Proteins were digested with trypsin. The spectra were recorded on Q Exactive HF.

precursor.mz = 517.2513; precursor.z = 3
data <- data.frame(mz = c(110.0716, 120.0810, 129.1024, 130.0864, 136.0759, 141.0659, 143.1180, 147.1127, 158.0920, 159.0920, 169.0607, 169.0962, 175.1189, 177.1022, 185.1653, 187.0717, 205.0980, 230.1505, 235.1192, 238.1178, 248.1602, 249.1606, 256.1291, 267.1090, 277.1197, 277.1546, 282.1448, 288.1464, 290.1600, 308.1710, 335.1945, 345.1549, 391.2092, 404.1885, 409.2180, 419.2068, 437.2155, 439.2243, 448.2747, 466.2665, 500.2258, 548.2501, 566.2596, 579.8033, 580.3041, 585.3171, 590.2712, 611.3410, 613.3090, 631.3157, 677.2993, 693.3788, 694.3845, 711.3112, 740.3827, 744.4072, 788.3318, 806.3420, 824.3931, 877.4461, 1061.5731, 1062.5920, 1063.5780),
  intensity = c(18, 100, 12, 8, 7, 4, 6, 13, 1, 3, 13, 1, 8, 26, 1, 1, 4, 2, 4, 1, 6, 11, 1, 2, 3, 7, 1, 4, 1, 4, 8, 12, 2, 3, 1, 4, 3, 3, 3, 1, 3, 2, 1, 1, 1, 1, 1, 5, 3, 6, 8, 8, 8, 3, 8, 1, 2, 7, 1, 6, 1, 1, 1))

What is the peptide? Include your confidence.
HPAPDILESWNDR (99%)

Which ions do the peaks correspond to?
110.07 -> imm(H) | 175.12 -> y1 | 677.30 -> y5 | 806.34 -> y6 | 631.32 -> b6 | 288.15 -> b3-H2O | 235.12 -> b2 | 159.09 -> imm(W) | 404.19 -> y3 | 500.23 -> b5-H2O | 613.31 -> b6-H2O | 788.33 -> y6-H2O | 744.41 -> b7 | 590.27 -> y4 | 158.09 -> y1-NH3

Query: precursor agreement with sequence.
0.0 ppm, based on a calculated m/z of 517.2513.

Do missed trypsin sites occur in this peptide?
No missed sites.

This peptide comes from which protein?
Dehydrogenase (F6W70_12240, A0AAD3X0S0, Microbacterium maritypicum), residues 86 to 98 (shared; other genes: 2).